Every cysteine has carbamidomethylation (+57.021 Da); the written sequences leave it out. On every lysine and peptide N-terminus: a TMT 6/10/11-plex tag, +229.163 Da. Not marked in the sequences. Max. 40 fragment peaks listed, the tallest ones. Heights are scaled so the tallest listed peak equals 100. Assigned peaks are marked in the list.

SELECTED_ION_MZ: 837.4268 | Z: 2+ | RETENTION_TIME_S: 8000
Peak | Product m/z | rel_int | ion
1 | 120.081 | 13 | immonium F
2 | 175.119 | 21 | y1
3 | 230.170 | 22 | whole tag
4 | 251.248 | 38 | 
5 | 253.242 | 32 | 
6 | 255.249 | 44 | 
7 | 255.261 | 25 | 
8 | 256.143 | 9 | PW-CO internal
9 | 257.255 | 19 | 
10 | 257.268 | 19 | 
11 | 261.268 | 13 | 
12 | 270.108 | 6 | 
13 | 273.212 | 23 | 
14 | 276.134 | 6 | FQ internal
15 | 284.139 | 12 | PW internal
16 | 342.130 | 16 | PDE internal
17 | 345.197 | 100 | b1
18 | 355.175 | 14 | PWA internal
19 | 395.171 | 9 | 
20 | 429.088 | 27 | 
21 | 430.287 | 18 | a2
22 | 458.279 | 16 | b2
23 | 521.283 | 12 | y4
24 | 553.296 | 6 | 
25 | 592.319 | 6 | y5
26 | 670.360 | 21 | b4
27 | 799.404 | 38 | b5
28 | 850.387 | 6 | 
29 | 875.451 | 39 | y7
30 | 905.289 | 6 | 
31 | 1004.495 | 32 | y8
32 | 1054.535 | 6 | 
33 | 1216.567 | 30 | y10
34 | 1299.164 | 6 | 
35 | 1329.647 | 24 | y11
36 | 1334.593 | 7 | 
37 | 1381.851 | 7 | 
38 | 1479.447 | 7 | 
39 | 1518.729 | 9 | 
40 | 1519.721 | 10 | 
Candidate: DIPDEPWAFQAR, probability 99%
Formula: C74[13C]4H113N18[15N]O22
Calculated mass: 1672.8412 Da
Mass error: -1.3 ppm
Backbone bonds with an ion: 7 of 11
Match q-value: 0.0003
Precursor neutral mass: 1672.839 Da

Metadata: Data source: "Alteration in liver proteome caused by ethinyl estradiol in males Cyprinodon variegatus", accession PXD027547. Organism: Cyprinodon variegatus. The study asks how the synthetic estrogen ethinyl estradiol changes the liver proteome of adult male sheepshead minnow. Fish were exposed to 100 ng/L ethinyl estradiol or a DMSO solvent control for 7 days. Five pools per treatment, each of three fish, were labelled in one TMT10-plex set and split into 8 fractions. Recorded for this sample: run type: fraction series; material: liver; sex: male; TMT mix: 5 ethinyl estradiol 100 ng/L pools and 5 solvent control (DMSO) pools; time: 7 days exposure. Protein digestion was performed with trypsin. Tandem mass spectra were obtained on LTQ Orbitrap Elite.